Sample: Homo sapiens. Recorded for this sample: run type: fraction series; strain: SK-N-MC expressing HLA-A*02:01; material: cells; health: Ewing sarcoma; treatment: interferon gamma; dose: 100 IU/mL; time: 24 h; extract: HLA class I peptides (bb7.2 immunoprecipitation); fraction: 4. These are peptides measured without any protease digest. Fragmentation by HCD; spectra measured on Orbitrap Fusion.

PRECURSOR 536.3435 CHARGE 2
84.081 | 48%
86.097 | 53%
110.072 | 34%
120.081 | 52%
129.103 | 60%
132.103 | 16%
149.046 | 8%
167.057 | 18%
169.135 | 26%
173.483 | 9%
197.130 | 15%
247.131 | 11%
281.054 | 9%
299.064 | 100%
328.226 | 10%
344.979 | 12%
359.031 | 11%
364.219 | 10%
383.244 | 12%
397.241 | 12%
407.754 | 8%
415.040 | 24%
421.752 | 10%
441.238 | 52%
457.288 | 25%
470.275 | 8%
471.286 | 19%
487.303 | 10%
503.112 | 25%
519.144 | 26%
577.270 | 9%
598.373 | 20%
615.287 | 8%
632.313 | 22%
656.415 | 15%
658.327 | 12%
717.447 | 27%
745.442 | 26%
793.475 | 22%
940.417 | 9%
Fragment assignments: 132.103 = y1, 84.081 = K-NH3 immonium, 86.097 = L/I immonium
Likeliest peptide: KLNLLETKL, probability 0.25; else KLVELTQKL, probability 0.20; else KLQTVLEKI, probability 0.15